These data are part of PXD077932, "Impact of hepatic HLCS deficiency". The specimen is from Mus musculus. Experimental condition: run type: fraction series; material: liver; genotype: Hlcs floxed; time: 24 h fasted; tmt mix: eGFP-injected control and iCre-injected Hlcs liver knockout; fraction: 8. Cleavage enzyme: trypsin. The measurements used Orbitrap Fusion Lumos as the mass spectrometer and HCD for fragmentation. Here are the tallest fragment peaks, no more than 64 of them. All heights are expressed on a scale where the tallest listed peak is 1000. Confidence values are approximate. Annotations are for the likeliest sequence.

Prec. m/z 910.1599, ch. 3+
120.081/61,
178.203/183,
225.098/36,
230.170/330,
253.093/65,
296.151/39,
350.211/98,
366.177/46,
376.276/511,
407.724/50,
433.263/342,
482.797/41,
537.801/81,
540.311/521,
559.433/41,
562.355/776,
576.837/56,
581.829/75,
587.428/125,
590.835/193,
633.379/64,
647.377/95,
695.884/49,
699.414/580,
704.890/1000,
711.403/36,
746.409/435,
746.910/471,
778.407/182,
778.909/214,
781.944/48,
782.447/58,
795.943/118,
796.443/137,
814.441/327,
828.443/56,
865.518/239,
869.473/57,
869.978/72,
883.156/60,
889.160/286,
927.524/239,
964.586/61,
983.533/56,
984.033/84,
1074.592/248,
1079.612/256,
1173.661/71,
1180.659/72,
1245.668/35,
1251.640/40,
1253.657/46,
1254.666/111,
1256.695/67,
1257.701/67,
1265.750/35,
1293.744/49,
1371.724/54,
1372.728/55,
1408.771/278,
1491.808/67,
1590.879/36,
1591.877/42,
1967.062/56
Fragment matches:
  376.276 y1 +K(+229.16)
  562.355 y2 +W
  699.414 y3 +H
  350.211 y3 2+
  814.441 y4 +D
  407.724 y4 2+
  927.524 y5 +L
  1074.592 y6 +F
  537.801 y6 2+
  1173.661 y7 +V
  587.428 b1 +(+229.16)-K(+229.16)
  865.518 b3 +YD
  433.263 b3 2+
  964.586 b4 +V
  482.797 b4 2+
  1079.612 b5 +D
  540.311 b5 2+
  1180.659 b6 +T
  590.835 b6 2+
  1293.744 b7 +L
  647.377 b7 2+
  1408.771 b8 +D
  704.890 b8 2+
  778.407 b9 2+ +M(+15.99)
  1256.695 y8-CH4SO
  1371.724 y9-CH4SO
  581.829 b6-H2O 2+
  695.884 b8-H2O 2+
  1491.808 b9-CH4SO
  1590.879 b10-CH4SO
  559.433 a1
  1265.750 a7
  225.098 internal DH-CO
  253.093 internal DH
  366.177 internal LDH
  120.081 immonium F
  230.170 whole tag
  778.909 b9 2+ iso1
  1257.701 y8-CH4SO iso1
  1372.728 y9-CH4SO iso1
  1591.877 b10-CH4SO iso1
Leading candidate: (+229.16)-K(+229.16)YDVDTLDM(+15.99)VFLDHWK(+229.16)
Assignment confidence: 0.99
Competing matches: none
Calculated monoisotopic mass: 2727.4551 Da; Explained intensity: 75%; Bonds covered: 14 of 15; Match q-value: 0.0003; Organism: Mus musculus; Neutral mass: 2727.458 Da; Residues whose order the peaks leave open: Y2-D3